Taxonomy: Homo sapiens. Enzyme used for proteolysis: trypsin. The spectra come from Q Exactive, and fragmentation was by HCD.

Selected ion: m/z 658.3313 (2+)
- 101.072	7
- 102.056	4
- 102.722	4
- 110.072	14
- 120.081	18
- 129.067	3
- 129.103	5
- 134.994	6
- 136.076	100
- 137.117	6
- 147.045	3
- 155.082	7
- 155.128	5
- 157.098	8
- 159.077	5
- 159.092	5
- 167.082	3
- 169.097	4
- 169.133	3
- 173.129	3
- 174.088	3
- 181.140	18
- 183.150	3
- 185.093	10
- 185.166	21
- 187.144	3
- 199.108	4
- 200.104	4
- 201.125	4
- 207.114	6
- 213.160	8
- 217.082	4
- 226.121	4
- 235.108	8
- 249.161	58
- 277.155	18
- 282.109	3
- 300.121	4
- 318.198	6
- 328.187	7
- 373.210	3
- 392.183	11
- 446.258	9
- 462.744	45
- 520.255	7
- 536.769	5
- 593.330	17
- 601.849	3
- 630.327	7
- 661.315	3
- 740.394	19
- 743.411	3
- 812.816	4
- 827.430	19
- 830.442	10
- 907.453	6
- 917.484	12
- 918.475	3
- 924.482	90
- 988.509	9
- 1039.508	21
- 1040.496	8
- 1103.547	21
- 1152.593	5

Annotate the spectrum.
101.07 immonium Q
110.07 immonium H
120.08 immonium F
136.08 immonium Y
157.10 PS-CO internal
167.08 PS-H2O internal
181.14 y1
185.09 PS internal
207.11 SF-CO internal
235.11 SF internal
249.16 a2
277.16 b2
282.11 DPS-H2O internal
300.12 DPS internal
318.20 y2
392.18 b3
446.26 y3
462.74 y7++
520.26 y8++
593.33 y4
740.39 y5
827.43 y6
907.45 y7-NH3
924.48 y7
1039.51 y8
1152.59 y9

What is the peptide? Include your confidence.
* YLDPSFFQHR(+6) (prob. 99%)

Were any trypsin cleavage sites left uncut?
No site was missed.